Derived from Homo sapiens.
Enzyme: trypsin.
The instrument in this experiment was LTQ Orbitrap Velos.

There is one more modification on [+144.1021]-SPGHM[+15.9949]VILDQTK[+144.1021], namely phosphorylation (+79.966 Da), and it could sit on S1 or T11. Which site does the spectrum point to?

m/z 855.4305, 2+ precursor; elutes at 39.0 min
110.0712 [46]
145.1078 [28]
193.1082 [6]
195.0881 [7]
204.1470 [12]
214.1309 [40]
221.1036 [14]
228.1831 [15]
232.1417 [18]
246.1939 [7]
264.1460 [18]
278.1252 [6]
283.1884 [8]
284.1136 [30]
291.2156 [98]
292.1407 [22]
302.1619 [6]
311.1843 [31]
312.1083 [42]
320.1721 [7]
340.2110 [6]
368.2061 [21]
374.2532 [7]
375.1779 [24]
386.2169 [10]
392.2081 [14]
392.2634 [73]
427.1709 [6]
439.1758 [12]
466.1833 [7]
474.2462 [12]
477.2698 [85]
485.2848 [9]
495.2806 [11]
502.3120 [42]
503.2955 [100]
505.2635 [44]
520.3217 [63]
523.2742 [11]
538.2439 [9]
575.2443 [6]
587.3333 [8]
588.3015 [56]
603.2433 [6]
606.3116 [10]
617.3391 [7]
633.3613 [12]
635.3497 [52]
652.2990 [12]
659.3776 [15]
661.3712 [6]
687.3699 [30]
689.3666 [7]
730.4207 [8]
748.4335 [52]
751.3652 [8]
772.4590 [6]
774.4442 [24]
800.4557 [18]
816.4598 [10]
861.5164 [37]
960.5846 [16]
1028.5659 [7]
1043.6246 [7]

The peptide is [+144.1021]-S[+79.9663]PGHM[+15.9949]VILDQTK[+144.1021], with the modification on S1. Supporting ion data: y2 at 392.2634, y3 at 520.3217 and y4 at 635.3497. Fit: S1, not T11.

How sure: confident
Identified fragments: Imm-H 110.0712 | intact tag 145.1078 | int(GH) 195.0881 | a1 284.1136 | y1 291.2156 | int(PGH) 292.1407 | b2-H3PO4 311.1843 | b1 312.1083 | b3-H3PO4 368.2061 | y2-H2O 374.2532 | y2 392.2634 | int(PGHM[+15.9949]) 439.1758 | b3 466.1833 | y3-H2O 502.3120 | y3-NH3 503.2955 | b4-H3PO4 505.2635 | y3 520.3217 | int(PGHM[+15.9949]V) 538.2439 | a4 575.2443 | b4 603.2433 | y4-H2O 617.3391 | y4 635.3497 | b5-H3PO4 652.2990 | y5-H2O 730.4207 | y5 748.4335 | b6-H3PO4 751.3652 | y6 861.5164 | y7 960.5846 | y8-CH4SO 1043.6246